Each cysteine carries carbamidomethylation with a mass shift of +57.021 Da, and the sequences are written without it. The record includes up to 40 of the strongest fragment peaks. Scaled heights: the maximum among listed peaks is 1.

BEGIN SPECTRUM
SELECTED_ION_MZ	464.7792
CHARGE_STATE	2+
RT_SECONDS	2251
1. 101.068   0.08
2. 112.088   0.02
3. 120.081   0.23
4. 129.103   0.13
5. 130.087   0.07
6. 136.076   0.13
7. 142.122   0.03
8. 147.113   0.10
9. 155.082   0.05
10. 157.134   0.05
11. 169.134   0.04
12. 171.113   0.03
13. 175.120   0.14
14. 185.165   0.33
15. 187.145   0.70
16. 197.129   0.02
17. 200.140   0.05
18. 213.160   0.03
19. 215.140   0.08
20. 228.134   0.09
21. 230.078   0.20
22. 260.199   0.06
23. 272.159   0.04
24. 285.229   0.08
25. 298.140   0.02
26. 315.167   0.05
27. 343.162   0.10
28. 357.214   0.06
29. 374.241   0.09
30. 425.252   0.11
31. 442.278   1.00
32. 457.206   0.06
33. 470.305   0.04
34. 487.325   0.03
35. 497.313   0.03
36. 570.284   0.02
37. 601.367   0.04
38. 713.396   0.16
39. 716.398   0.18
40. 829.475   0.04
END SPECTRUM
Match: VIDNLNLK
Confidence: 99%
Next best: -
Mods: none
Formula: C41H73N11O13
Calculated mass: 927.5389 Da
Bond coverage: 7 of 7
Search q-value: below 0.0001
Neutral mass: 927.544 Da
Fragment annotation:
ion	m/z
y1-18	129.103
y1-17	130.087
y1	147.113
a2	185.165
b2	213.160
y2	260.199
internal IDN	343.162
y3-17	357.214
y3	374.241
internal DNLN	457.206
y4	487.325
y5	601.367
y6	716.398
y7	829.475

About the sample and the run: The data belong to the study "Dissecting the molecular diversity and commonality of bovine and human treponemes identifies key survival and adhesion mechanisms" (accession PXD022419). Conditions of this sample: material: cell pellet. Peptides were generated by digestion with trypsin. Which instrument? Q Exactive.